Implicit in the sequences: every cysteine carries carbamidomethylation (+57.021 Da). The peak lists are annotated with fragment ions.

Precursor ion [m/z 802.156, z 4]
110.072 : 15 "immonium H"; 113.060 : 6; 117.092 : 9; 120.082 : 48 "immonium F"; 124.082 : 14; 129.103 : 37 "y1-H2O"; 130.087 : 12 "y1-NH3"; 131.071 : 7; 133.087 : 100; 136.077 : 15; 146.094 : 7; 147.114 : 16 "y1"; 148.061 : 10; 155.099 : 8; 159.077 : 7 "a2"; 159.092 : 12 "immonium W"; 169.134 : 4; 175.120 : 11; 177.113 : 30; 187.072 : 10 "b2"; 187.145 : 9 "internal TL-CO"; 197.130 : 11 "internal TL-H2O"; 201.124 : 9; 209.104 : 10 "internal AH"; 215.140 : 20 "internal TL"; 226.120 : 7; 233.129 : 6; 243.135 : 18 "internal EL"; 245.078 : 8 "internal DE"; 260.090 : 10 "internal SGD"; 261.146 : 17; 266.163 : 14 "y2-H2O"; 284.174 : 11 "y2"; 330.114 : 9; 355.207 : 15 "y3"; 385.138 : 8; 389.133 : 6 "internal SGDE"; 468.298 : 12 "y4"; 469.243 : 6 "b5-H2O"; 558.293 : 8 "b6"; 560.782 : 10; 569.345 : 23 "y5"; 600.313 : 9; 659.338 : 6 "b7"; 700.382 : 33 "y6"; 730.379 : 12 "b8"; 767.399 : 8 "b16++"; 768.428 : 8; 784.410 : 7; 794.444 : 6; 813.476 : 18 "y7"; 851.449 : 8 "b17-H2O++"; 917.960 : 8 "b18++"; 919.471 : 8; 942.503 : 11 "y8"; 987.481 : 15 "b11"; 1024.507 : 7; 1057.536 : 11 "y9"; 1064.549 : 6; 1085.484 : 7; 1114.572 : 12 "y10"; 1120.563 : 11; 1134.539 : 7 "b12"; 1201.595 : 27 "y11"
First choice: DATKAATAAADFTAKVWDAVSGDELMTLAHK (99%)
Calculated mass: 3204.5761 Da | Source protein: Serine-threonine kinase receptor-associated protein (STRAP, Q9Y3F4) | Location: 70-100 | Observed mass: 3204.595 Da | Stretches of unproven order: D1-A2, T3-A6, A9-D11, T13-V16, W17-D18, A19-V20

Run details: Sample species: Homo sapiens. Proteins were proteolysed with trypsin. Frag. method: HCD.